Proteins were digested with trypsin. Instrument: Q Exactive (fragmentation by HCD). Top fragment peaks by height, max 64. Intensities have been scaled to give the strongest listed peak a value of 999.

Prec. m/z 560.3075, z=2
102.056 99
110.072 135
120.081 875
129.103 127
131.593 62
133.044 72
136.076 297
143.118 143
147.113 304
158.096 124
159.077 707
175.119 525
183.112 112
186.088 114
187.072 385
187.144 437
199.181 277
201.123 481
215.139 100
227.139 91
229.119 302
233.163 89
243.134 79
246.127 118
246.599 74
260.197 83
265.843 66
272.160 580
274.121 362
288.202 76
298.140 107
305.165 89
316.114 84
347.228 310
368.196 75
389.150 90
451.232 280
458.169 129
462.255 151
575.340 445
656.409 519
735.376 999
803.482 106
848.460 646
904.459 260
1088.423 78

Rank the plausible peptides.
  TGLIC(+57.02)IDSLK - 99%

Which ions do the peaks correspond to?
129.10 -> y1-H2O | 133.04 -> imm C(cam) | 147.11 -> y1 | 159.08 -> b2 | 260.20 -> y2 | 272.16 -> b3 | 347.23 -> y3 | 389.15 -> internal C(+57.02)ID | 462.26 -> y4 | 575.34 -> y5 | 735.38 -> y6 | 848.46 -> y7

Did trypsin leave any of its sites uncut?
None.

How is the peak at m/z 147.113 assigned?
The m/z 147.113 peak is y1, meaning the last residue (K), charge 1+.

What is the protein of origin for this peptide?
Fibrillin-2 (FBN2, P35556), residues 886 to 895.